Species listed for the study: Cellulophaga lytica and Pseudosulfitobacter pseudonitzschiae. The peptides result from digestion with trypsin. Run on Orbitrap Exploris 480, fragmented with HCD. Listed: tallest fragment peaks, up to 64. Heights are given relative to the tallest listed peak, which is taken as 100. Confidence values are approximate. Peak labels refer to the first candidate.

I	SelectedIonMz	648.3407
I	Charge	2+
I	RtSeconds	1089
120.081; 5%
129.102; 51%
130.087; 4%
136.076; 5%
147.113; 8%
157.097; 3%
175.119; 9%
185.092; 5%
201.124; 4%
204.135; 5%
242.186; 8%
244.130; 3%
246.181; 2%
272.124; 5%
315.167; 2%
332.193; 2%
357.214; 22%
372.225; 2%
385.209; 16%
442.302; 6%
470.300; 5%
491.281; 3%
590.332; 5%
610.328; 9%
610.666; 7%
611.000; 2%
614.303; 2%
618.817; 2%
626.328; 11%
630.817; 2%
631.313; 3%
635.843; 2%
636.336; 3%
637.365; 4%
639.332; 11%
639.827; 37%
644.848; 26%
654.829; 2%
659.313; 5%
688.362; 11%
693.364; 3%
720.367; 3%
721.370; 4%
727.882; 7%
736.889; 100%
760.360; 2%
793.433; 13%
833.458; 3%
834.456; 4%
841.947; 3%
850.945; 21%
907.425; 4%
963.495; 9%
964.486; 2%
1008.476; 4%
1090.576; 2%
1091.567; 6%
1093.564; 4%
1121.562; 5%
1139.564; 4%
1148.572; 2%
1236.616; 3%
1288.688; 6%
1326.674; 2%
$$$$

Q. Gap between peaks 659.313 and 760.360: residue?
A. Gap of 101.047 observed, consistent with residue mass 101.048 for threonine (T).

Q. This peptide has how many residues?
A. 12 residues in total.

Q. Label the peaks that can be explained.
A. 175.119: y1+ +R; 637.365: y5+; 1139.564: y11+; 659.313: b7+; 760.360: b8+ +T; 907.425: b9+ +F; 1008.476: b10+ +T; 1121.562: b11+ +I; 372.225: y3-NH3+; 631.313: a7+; 1093.564: a11+; 639.332: precursor-H2O++; 639.827: precursor-NH3++; 120.081: immonium F

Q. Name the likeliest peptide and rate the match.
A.
1. RGSGATETFTIR - 99%
Probably co-isolated: IKDIPSPTGSIRGETGSVK, 3+, precursor 648.03. Ions: 147.113: y1+; 242.186: b2+; 246.181: y2+; 357.214: b3+; 470.300: b4+; 491.281: y5+; 1288.688: y13+